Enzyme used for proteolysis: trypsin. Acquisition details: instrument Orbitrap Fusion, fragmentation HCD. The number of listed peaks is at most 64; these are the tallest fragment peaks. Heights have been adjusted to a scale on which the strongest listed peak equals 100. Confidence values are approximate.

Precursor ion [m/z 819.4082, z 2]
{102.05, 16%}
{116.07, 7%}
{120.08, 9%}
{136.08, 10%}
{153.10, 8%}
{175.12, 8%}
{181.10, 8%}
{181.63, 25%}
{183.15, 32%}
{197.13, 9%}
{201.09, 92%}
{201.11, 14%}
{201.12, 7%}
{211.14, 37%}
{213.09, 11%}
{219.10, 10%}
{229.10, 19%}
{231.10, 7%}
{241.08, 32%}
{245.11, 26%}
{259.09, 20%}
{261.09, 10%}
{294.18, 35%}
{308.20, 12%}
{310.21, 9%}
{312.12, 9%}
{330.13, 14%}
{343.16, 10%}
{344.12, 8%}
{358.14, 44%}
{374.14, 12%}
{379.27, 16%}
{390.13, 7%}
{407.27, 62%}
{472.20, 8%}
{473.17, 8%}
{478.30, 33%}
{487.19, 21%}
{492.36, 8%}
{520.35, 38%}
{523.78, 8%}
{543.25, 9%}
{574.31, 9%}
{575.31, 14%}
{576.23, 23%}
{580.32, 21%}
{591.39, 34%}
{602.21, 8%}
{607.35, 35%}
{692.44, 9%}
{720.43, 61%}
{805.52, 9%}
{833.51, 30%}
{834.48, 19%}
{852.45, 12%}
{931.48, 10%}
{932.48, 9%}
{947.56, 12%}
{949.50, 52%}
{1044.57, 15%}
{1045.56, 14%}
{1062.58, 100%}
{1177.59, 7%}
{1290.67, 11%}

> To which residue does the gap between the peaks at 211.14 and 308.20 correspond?
The interval measures 97.06 and matches proline (P), residue mass 97.05.

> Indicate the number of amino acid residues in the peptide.
A total of 15 residues.

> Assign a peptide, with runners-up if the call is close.
IPPVLAELNDPMEEA [confident]

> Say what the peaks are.
ion	m/z
y2	219.10
y5	576.23
b2	211.14
b3	308.20
b4	407.27
b5	520.35
b6	591.39
b7	720.43
b8	833.51
b9	947.56
b10	1062.58
b12	1290.67
y2-H2O	201.09
y3-H2O	330.13
b10-H2O	1044.57
b10-NH3	1045.56
a2	183.15
a4	379.27
a5	492.36
a7	692.44
a8	805.52
int. PV	197.13
int. PM-CO	201.11
int. DP	213.09
int. PM	229.10
int. EE-CO	231.10
int. EE-H2O	241.08
int. EE	259.09
int. ME	261.09
int. PPV	294.18
int. PVL	310.21
int. LND	343.16
int. DPM	344.12
int. PME	358.14
int. MEE	390.13
int. ELND	472.20
int. DPME	473.17
int. PPVLA	478.30
int. PMEE	487.19
int. PPVLAE	607.35
imm E	102.05

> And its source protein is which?
DEAD-box ATP-dependent RNA helicase 35 (RH35, Q9LU46), residues 524 to 538 (other genes whose proteins hold it: 3).

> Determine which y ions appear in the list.
y2 and y5.